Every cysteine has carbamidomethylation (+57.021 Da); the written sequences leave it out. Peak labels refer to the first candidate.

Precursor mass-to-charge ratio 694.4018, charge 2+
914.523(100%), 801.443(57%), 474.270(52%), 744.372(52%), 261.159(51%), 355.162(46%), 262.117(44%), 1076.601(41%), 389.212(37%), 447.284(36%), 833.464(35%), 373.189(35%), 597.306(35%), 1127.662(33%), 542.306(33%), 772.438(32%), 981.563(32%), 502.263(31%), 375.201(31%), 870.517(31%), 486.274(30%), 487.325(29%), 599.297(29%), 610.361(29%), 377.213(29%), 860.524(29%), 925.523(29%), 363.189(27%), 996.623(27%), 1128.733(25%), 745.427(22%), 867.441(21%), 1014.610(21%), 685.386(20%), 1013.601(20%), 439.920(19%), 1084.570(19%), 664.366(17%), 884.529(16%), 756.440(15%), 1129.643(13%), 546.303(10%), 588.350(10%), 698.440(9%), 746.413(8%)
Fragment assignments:
m/z 487.325: y4
m/z 801.443: y7 +GQE
m/z 914.523: y8 +L
m/z 1013.601: y9 +V
m/z 261.159: b2 +IF
m/z 375.201: b3 +N
m/z 474.270: b4 +V
m/z 772.438: b7 +LGQ
m/z 1127.662: b10 +EIL
m/z 685.386: p-H2O++
m/z 1014.610: y9 13C
Shortlist:
#1 IFNVLGQEILNK, 0.99
Calculated monoisotopic mass: 1386.7871 Da
Precursor error: +1.4 ppm
Explained intensity: 33%
Taxon: Flavobacterium johnsoniae
Observed mass: 1386.789 Da
Residues whose order the peaks leave open: I1-F2, G6-Q7, N11-K12

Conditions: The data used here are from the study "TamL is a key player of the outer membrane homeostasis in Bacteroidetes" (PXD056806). Species of origin: Flavobacterium johnsoniae. Sample conditions: medium: CYE medium. The sample was digested using trypsin. Instrument: timsTOF Pro.